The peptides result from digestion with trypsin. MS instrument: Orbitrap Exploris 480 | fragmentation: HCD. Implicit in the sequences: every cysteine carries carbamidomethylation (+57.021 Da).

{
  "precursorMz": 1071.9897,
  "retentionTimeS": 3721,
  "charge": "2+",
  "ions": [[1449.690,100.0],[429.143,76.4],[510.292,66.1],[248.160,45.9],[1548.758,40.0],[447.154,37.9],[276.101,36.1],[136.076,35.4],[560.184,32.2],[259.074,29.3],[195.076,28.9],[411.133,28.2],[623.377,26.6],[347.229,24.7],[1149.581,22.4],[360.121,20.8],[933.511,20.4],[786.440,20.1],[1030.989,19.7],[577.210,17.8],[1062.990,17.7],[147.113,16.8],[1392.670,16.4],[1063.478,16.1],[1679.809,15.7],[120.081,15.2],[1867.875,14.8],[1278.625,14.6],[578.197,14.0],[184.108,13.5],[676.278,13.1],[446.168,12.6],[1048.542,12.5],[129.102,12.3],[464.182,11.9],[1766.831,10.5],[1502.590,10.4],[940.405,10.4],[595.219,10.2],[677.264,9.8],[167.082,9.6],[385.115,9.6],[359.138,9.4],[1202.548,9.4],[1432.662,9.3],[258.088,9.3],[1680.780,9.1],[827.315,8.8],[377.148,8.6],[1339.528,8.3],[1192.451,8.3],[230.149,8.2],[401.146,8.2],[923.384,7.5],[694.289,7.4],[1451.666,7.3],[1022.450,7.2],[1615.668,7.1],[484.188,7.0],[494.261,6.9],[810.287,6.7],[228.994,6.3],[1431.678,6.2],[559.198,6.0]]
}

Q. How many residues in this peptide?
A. Length: 18 residues.

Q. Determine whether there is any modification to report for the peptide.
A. Yes, the peptide carries oxidation on M2.

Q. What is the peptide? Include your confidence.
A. QM(+15.99)TSMVGNETDFYLYVTK (near certain, 99%)

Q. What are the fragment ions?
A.
mz,ion
120.08,imm. F
129.10,y1-H2O
136.08,imm. Y
147.11,y1
230.15,y2-H2O
248.16,y2
258.09,b2-H2O
259.07,b2-NH3
276.10,b2
347.23,y3
359.14,b3-H2O
360.12,b3-NH3
377.15,b3
446.17,b4-H2O
447.15,b4-NH3
464.18,b4
510.29,y4
577.21,b5-H2O
578.20,b5-NH3
595.22,b5
623.38,y5
676.28,b6-H2O
677.26,b6-NH3
694.29,b6
786.44,y6
933.51,y7
1048.54,y8
1062.99,precursor-H2O++
1063.48,precursor-NH3++
1149.58,y9
1192.45,b11-H2O
1278.63,y10
1339.53,b12-H2O
1392.67,y11
1431.68,y12-H2O
1432.66,y12-NH3
1449.69,y12
1502.59,b13-H2O
1548.76,y13
1615.67,b14-H2O
1679.81,y14
1766.83,y15
1867.88,y16